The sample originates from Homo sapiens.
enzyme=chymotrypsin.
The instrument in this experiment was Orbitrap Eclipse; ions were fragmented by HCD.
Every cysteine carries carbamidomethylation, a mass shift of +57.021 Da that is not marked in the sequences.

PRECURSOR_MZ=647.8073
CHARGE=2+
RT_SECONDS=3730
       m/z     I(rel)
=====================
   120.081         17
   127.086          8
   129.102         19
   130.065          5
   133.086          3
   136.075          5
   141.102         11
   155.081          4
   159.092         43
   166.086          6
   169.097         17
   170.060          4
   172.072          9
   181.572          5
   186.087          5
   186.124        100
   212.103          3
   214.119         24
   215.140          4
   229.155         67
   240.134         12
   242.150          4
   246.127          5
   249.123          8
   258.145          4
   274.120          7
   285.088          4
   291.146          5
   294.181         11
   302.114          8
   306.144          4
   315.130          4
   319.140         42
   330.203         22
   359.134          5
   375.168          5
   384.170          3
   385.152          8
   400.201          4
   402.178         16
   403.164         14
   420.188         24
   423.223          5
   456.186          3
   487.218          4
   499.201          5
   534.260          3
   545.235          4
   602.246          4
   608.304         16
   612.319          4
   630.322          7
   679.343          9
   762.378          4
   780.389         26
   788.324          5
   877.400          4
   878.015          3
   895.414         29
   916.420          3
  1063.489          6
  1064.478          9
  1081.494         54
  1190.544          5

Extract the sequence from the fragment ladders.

The precursor m/z of 647.8073 at charge 2+ translates to a neutral mass of 1293.600 Da.

Series: y; read from: C-terminus; start: water plus a proton (19.018):
y1 166.086: +147.068 = F
y2 294.181: +128.095 = K
y3 423.223: +129.042 = E
y5 608.304: +185.081 = a gap that may be A + N, or G + Q (this step gives no order)
y6 679.343: +71.039 = A
y7 780.389: +101.046 = T
y8 895.414: +115.025 = D
y9 1081.494: +186.080 = W
Final y -> MH+: 213.11 = a gap that may be G + R, or N + V (this step gives no order)

From a start of one proton (1.007), the b ions read from the N-terminal end:
b2 214.119: +213.112 = a gap that may be G + R, or N + V (this step gives no order)
b3 400.201: +186.082 = W

The steps fix {213.112}WDTA{185.081}EKF, where a mass stands for residues that they leave open.

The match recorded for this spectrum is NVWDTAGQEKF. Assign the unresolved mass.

213.112 Da is NV, whose residues add up to 213.111.
185.081 Da is GQ, whose residues add up to 185.080.
The peptide's calculated mass is 1293.599 Da.

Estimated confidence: high
Peak annotations: 120.081 = Imm-F; 159.092 = Imm-W; 166.086 = y1; 186.087 = GQ internal; 186.124 = a2; 214.119 = b2; 240.134 = EK-H2O internal; 258.145 = EK internal; 274.120 = WD-CO internal; 294.181 = y2; 302.114 = WD internal; 315.130 = GQE internal; 385.152 = WDT-H2O internal; 400.201 = b3; 403.164 = WDT internal; 423.223 = y3; 534.260 = y4-NH3; 608.304 = y5; 679.343 = y6; 762.378 = y7-H2O; 780.389 = y7; 877.400 = y8-H2O; 895.414 = y8; 1063.489 = y9-H2O; 1064.478 = y9-NH3; 1081.494 = y9